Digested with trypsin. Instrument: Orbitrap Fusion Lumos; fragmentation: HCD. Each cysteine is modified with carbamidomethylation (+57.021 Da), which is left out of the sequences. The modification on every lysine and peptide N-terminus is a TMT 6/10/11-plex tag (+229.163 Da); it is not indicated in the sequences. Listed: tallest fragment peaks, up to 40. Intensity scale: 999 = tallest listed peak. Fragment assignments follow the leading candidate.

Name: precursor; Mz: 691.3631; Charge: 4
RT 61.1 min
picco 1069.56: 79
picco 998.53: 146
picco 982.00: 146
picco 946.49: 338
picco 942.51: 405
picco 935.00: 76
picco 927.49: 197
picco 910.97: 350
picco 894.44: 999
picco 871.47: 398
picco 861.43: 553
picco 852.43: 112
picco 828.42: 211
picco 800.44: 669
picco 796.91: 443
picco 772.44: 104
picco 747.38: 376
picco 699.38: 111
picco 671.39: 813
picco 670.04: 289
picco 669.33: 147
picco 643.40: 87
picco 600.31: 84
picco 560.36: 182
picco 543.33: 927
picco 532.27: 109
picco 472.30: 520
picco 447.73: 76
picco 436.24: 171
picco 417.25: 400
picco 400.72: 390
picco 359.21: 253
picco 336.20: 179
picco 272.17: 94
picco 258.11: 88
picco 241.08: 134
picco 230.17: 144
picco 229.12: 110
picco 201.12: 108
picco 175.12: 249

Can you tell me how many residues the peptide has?
Peptide length = 22 residues.

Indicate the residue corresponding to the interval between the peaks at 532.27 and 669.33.
gap=137.06; residue=histidine (H); residue mass=137.06

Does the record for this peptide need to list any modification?
None.

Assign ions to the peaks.
175.12 (y1 +R), 417.25 (y3 +LE), 532.27 (y4 +D), 669.33 (y5 +H), 894.44 (y7 +PQ), 447.73 (y7^2), 747.38 (y12^2), 796.91 (y13^2 +V), 861.43 (y14^2 +E), 910.97 (y15^2 +V), 946.49 (y16^2 +A), 982.00 (y17^2 +A), 359.21 (b1 +E), 472.30 (b2 +I), 543.33 (b3 +A), 671.39 (b4 +Q), 800.44 (b5 +E), 871.47 (b6 +A), 942.51 (b7 +A), 935.00 (b15^2), 852.43 (y14-18^2), 643.40 (a4), 772.44 (a5), 201.12 (VE-28 internal), 229.12 (VE internal), 258.11 (QE internal), 230.17 (intact tag)

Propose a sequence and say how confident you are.
EIAQEAAVEVSQLRDPQHDLER
Estimated confidence: high, 99%